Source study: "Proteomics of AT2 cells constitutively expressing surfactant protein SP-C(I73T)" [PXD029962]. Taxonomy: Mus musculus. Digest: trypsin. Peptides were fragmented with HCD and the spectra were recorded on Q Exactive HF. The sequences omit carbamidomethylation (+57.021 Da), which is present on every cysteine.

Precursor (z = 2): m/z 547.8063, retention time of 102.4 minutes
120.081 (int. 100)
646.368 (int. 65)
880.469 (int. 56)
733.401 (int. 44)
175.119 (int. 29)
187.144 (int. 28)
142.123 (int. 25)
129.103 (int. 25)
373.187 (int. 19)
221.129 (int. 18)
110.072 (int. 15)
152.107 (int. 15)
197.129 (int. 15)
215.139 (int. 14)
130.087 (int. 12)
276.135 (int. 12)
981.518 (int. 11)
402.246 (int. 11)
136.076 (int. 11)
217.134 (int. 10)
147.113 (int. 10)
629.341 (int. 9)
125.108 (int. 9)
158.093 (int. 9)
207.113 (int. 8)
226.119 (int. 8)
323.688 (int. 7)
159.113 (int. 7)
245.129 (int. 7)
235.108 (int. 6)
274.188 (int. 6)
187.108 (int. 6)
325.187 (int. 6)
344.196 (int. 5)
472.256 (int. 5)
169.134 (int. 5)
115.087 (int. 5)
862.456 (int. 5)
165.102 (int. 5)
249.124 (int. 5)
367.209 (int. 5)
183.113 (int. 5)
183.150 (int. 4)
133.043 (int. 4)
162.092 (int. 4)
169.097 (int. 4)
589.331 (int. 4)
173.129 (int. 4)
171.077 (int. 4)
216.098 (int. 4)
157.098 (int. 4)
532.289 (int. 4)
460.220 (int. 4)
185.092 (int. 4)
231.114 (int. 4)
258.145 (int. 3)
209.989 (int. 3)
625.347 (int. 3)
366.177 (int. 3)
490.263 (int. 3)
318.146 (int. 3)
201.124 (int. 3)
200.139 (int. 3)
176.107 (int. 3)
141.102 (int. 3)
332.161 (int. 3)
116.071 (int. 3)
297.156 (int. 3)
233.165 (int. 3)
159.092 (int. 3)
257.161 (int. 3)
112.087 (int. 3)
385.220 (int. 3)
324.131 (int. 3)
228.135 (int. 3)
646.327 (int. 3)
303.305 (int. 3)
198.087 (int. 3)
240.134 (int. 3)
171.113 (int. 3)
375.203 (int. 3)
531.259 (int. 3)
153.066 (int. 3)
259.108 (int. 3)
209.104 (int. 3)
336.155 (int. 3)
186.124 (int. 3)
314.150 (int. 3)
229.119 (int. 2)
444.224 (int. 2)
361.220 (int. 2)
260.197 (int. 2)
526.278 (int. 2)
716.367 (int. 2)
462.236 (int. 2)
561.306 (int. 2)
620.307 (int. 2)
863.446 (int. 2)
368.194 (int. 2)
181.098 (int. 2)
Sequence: LTFSPFQVR
Estimated confidence: very strong, 99%
Theoretical neutral mass: 1093.5920 Da
Error: +5.5 ppm
Matched intensity: 65%
Cleavages seen: 7 of 8
Taxon: Mus musculus
Precursor neutral mass: 1093.598 Da
Ion assignments: 112.087 is immonium R-NH3, 120.081 is immonium F, 157.098 is int(SP-CO), 158.093 is y1-NH3, 175.119 is y1, 185.092 is int(SP), 187.144 is a2, 197.129 is b2-H2O, 200.139 is int(QV-CO), 207.113 is int(FS-CO), 215.139 is b2, 217.134 is int(PF-CO), 221.129 is int(TF-CO), 228.135 is int(QV), 231.114 is int(TF-H2O), 235.108 is int(FS), 245.129 is int(PF), 249.124 is int(TF), 257.161 is y2-NH3, 274.188 is y2, 276.135 is int(FQ), 314.150 is int(FSP-H2O), 318.146 is int(TFS-H2O), 323.688 is y5++, 332.161 is int(FSP), 336.155 is int(TFS), 344.196 is b3-H2O, 373.187 is int(PFQ), 375.203 is int(FQV), 385.220 is y3-NH3, 402.246 is y3, 460.220 is int(SPFQ), 472.256 is int(PFQV), 532.289 is y4-NH3, 629.341 is y5-NH3, 646.368 is y5, 716.367 is y6-NH3, 733.401 is y6, 862.456 is y7-H2O, 863.446 is y7-NH3, 880.469 is y7, 981.518 is y8